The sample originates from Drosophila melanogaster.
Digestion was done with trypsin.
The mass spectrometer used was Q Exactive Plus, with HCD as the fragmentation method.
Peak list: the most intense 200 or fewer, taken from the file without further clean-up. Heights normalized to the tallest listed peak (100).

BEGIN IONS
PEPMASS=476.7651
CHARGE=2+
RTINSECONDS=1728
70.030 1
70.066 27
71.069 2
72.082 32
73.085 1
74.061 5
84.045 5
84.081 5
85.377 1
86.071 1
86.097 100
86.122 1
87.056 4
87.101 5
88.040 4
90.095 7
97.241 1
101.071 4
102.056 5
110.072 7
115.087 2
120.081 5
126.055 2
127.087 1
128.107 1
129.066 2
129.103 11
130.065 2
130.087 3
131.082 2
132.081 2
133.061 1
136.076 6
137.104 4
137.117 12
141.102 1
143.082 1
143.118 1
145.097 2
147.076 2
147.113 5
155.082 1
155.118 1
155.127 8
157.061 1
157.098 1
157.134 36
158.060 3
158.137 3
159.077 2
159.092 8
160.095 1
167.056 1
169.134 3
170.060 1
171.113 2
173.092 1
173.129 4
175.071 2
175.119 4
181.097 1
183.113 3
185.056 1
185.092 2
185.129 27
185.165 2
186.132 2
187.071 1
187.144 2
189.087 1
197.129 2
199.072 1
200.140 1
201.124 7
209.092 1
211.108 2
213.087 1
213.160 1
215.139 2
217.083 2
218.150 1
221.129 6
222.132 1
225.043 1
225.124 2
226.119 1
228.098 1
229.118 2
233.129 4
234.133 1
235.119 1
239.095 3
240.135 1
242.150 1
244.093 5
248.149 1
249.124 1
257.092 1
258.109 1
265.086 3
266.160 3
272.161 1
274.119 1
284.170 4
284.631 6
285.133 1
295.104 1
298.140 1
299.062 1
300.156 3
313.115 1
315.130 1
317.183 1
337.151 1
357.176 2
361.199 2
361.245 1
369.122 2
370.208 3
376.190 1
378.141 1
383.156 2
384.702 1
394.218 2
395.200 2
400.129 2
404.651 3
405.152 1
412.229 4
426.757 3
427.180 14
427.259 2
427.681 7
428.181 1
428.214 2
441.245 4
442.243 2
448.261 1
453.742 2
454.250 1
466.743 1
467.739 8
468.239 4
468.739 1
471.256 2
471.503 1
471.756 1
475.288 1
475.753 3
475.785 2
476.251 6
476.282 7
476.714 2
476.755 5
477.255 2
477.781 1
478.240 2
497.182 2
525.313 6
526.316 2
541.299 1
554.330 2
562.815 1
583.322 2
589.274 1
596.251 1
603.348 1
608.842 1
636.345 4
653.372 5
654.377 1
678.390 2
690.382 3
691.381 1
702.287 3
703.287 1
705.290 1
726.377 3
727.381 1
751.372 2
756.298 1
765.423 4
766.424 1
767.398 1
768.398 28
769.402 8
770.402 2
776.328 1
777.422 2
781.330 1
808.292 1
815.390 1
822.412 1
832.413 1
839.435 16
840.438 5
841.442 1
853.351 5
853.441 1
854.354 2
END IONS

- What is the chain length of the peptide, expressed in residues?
  It contains 8 residues.

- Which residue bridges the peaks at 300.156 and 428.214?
  A residue mass of 128.059, that of glutamine (Q), matches the observed gap of 128.058.

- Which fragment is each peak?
  155.127 (y1), 284.170 (y2), 412.229 (y3), 525.313 (y4), 653.372 (y5), 768.398 (y6), 384.702 (y6^2), 839.435 (y7), 185.129 (b2), 300.156 (b3), 428.214 (b4), 541.299 (b5), 137.117 (y1-18), 266.160 (y2-18), 394.218 (y3-18), 395.200 (y3-17), 636.345 (y5-17), 751.372 (y6-17), 376.190 (y6-17^2), 822.412 (y7-17), 157.134 (a2), 272.161 (a3), 159.077 (int. AD-28), 187.071 (int. AD), 242.150 (int. QL), 244.093 (int. DQ), 258.109 (int. QE), 315.130 (int. ADQ), 357.176 (int. DQL), 370.208 (int. QLQ), 84.045 (imm(E-18)), 86.097 (imm(L/I)), 88.040 (imm(D)), 101.071 (imm(Q)), 102.056 (imm(E)), 87.101 (imm(L/I) isotope), 158.137 (a2 isotope), 186.132 (b2 isotope), 526.316 (y4 isotope), 654.377 (y5 isotope), 769.402 (y6 isotope), 770.402 (y6 2nd isotope), 840.438 (y7 isotope), 841.442 (y7 2nd isotope)

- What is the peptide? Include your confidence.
  LADQLQEK(+8)
Match confidence: very high

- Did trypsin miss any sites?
  None.